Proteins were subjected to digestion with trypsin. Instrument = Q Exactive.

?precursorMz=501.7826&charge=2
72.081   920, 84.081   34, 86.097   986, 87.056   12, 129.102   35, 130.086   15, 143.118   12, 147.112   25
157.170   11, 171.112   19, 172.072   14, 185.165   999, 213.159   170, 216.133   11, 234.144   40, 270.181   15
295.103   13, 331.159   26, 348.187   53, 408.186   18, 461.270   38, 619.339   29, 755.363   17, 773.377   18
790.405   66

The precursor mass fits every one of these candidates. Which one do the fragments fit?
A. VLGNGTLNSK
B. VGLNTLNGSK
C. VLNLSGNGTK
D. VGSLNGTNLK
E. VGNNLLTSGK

The answer is A.

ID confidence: 99%
Fragment annotation:
  147.112 y1 +K
  234.144 y2 +S
  348.187 y3 +N
  461.270 y4 +L
  619.339 y6 +GT
  790.405 y8 +GN
  213.159 b2 +VL
  270.181 b3 +G
  129.102 y1-H2O
  130.086 y1-NH3
  216.133 y2-H2O
  331.159 y3-NH3
  773.377 y8-NH3
  185.165 a2
  143.118 int LG-CO
  171.112 int LG
  172.072 int GN
  72.081 immonium V
  84.081 immonium K-NH3
  86.097 immonium L/I
  87.056 immonium N